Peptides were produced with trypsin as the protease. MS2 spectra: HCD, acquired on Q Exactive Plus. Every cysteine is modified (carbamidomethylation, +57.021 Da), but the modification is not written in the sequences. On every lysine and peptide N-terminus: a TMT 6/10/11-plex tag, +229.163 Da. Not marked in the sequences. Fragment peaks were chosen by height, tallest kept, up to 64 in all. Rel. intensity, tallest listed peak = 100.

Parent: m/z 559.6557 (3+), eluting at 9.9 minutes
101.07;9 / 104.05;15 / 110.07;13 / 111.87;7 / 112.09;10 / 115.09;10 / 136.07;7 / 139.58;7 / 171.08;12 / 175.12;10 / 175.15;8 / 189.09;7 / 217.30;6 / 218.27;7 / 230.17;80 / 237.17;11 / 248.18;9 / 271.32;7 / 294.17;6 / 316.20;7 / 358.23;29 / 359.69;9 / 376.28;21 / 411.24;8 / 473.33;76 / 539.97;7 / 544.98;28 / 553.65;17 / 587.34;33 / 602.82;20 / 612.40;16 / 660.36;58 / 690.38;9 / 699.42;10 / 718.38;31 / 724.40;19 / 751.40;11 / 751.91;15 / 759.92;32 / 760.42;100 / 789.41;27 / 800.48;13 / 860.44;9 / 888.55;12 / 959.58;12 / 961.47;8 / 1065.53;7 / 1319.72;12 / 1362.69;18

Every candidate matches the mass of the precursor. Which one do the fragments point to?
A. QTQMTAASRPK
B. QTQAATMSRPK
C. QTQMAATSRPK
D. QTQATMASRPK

C: QTQMAATSRPK. Tally of matched b and y ions: 10 for A, 8 for B, 13 for C and 8 for D.

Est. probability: 0.99
Fragment ions: 230.17 -> whole tag | 473.33 -> y2 | 660.36 -> y10 2+ | 587.34 -> b3 | 718.38 -> b4 | 358.23 -> b1 | 789.41 -> b5 | 376.28 -> y1 | 602.82 -> b9 2+ | 553.65 -> p-H2O 3+ | 612.40 -> y3-NH3 | 104.05 -> M immonium | 800.48 -> y5-NH3 | 171.08 -> internal-TS-H2O | 959.58 -> y7 | 888.55 -> y6 | 1319.72 -> y10 | 237.17 -> y2 2+ | 112.09 -> R-NH3 immonium | 101.07 -> Q immonium | 860.44 -> b6 | 189.09 -> internal-TS